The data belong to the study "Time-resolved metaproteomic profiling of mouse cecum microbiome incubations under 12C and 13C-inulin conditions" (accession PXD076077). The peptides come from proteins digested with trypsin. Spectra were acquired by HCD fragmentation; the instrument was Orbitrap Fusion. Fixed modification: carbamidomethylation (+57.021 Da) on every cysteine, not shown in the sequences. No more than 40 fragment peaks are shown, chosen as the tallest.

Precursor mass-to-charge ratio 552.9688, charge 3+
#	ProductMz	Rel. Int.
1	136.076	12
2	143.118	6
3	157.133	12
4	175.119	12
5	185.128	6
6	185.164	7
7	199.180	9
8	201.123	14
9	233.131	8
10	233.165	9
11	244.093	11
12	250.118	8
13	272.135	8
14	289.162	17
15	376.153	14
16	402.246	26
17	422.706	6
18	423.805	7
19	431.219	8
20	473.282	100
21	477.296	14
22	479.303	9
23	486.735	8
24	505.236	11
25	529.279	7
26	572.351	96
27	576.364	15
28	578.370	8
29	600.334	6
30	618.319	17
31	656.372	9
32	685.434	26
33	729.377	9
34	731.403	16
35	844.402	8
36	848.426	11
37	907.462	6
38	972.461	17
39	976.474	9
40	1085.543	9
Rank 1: KKDDIEDQLVAINR (very strong, 99%)
Mass error: +0.2 ppm; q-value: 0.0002; Residues whose order the peaks leave open: K1-I5
Fragment annotation: 473.282 y4; 572.351 y5; 685.434 y6; 402.246 y3; 972.461 b8; 289.162 y2; 175.119 y1; 157.133 internal AI-CO; 244.093 internal DQ; 1085.543 b9; 729.377 b6; 272.135 y2-NH3; 486.735 b8++; 844.402 b7; 185.128 internal AI; 600.334 b5; 422.706 b7++